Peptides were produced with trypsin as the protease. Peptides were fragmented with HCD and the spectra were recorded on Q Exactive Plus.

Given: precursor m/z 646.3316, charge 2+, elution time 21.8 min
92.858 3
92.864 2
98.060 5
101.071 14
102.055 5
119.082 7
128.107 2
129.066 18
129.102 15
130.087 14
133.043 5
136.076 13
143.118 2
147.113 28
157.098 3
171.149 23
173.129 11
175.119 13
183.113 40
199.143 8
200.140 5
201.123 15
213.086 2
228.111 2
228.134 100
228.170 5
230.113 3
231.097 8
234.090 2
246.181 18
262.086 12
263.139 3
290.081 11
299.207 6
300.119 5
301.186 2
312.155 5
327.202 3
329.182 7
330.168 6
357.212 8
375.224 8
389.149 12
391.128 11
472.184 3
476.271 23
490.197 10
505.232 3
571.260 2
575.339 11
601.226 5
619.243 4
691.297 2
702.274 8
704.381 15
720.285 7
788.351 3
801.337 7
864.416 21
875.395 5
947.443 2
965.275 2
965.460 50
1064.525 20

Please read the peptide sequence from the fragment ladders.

With m/z 646.3316 and charge 2+, the precursor has a neutral mass of 1290.649 Da.

Reading from the C-terminal end, the y series starts at water plus a proton (19.018):
y1 147.113: +128.095 = K
y2 246.181: +99.068 = V
y3 375.224: +129.043 = E
y4 476.271: +101.047 = T
y5 575.339: +99.068 = V
y6 704.381: +129.042 = E
y7 864.416: +160.035 = C(+57.02)
y8 965.460: +101.044 = T
y9 1064.525: +99.065 = V
End of the y ladder to MH+: 227.13 = a gap that may be A + R, or L/I + N, or Q + V (this step gives no order)

The b ladder begins at 1.007 (a proton) and is read from the N-terminus:
b? 129.066: +128.059 = a gap that may be Q, or A + G (this step gives no order)
b? 228.134: +99.068 = V
b? 327.202: +99.068 = V

Result: [gap 128.059]VVTC[Carbamidomethyl]EVTEVK, incomplete where a mass is shown.

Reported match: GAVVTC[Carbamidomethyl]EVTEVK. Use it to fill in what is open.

GA weighs 128.059, for the gap of 128.059.
Its calculated mass is 1290.649 Da, and the precursor gives 1290.649.

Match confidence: near certain, 99%
Assignments:
147.113 y1
246.181 y2
375.224 y3
476.271 y4
575.339 y5
704.381 y6
864.416 y7
965.460 y8
1064.525 y9
129.066 b2
228.134 b3
327.202 b4
129.102 y1-H2O
130.087 y1-NH3
228.170 y2-H2O
357.212 y3-H2O
947.443 y8-H2O
101.071 a2
200.140 a3
299.207 a4
171.149 int. VV-CO
173.129 int. VT-CO
183.113 int. VT-H2O
199.143 int. VV
201.123 int. VT
213.086 int. TE-H2O
231.097 int. TE
234.090 int. TC[Carbamidomethyl]-CO
262.086 int. TC[Carbamidomethyl]
290.081 int. C[Carbamidomethyl]E
312.155 int. EVT-H2O
330.168 int. EVT
389.149 int. C[Carbamidomethyl]EV
391.128 int. TC[Carbamidomethyl]E
490.197 int. VTC[Carbamidomethyl]E
102.055 imm. E
133.043 imm. C(cam)